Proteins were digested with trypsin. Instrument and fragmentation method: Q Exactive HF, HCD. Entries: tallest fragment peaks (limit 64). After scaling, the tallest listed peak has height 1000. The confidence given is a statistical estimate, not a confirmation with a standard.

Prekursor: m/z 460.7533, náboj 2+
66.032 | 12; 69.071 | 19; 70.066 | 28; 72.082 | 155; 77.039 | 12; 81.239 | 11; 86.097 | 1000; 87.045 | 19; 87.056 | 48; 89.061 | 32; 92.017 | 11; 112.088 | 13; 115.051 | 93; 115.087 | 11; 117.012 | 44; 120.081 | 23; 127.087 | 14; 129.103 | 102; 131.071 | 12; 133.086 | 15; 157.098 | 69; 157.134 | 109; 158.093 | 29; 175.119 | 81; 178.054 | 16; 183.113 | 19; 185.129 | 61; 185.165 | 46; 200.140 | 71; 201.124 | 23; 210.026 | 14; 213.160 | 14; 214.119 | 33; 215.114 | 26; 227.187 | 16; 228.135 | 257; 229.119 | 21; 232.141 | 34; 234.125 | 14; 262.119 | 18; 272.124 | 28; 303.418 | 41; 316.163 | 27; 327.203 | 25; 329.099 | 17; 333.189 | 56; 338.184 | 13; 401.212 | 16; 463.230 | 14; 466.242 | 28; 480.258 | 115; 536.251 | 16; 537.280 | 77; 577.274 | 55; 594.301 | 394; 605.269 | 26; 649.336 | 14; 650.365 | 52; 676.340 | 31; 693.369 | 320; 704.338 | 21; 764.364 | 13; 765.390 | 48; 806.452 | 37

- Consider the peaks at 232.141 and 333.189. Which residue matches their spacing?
  The gap is 101.048, which matches threonine (T), residue mass 101.048.

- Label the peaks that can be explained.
  175.119 [y(1) +R] | 232.141 [y(2) +G] | 333.189 [y(3) +T] | 480.258 [y(4) +F] | 594.301 [y(5) +N] | 693.369 [y(6) +V] | 806.452 [y(7) +I] | 115.051 [b(1) +(+43.01)-A] | 228.135 [b(2) +I] | 327.203 [b(3) +V] | 158.093 [y(1)-17] | 215.114 [y(2)-17] | 316.163 [y(3)-17] | 463.230 [y(4)-17] | 577.274 [y(5)-17] | 676.340 [y(6)-17] | 338.184 [y(6)-18^2] | 87.056 [a(1)] | 200.140 [a(2)] | 185.165 [internal IV-28] | 213.160 [internal IV] | 214.119 [internal VN] | 234.125 [internal NF-28] | 262.119 [internal NF] | 72.082 [imm V] | 86.097 [imm L/I] | 112.088 [imm R-17] | 120.081 [imm F]

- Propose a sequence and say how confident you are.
  (+43.01)-AIVNFTGR
Posterior probability: 90%

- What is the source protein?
  Uncharacterized protein (NITINOP_1606, A0A0S4KRE2), residues 129 to 136.

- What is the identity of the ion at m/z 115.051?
  That's b(1) at m/z 115.051, in other words the first residue (A), charge 1+.

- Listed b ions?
  b1, b2 and b3.

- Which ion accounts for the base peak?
  That peak, m/z 86.097, is imm L/I: the immonium ion of leucine or isoleucine.